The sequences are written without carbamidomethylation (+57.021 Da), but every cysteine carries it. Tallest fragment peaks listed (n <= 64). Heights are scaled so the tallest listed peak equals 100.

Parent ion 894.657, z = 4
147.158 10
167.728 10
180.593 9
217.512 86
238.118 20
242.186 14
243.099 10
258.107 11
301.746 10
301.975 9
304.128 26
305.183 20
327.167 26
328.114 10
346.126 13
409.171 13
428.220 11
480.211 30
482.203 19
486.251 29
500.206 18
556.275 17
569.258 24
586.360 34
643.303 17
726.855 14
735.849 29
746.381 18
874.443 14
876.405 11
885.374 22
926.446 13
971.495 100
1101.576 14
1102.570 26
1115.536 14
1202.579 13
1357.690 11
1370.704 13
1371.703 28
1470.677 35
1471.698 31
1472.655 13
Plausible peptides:
1. [+42.0106]-AEPSAATQSPSVSSSSSGAESSAPGGGSGSPGACPALGTK (prob. 90%)
Modifications: acetylation on the N-terminus; Chemical formula: C143H231N43O62S; Protein: Reticulon-3 (RTN3, Q08D83); Organism: Bos taurus
Assignments:
- y3, 305.18
- y6, 586.36
- y7, 746.38
- y9, 874.44
- y10, 971.50
- y10²⁺, 486.25
- y12, 1115.54
- y13, 1202.58
- y17, 1470.68
- y17²⁺, 735.85
- b2, 243.10
- b6, 569.26
- y17-H2O²⁺, 726.86
- b4-H2O, 409.17
- b5-H2O, 480.21
- internal-GAE, 258.11
- internal-PSAA, 327.17
- internal-PSAATQ, 556.28

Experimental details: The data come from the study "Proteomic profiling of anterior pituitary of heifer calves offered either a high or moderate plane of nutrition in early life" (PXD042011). Species sampled: Bos taurus. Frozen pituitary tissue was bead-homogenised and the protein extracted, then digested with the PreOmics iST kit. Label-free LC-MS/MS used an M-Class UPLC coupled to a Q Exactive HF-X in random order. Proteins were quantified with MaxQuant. Recorded for this sample: material: anterior pituitary; treatment: high plane of nutrition; time: 21 weeks of age. Protease: trypsin. Fragmentation by HCD.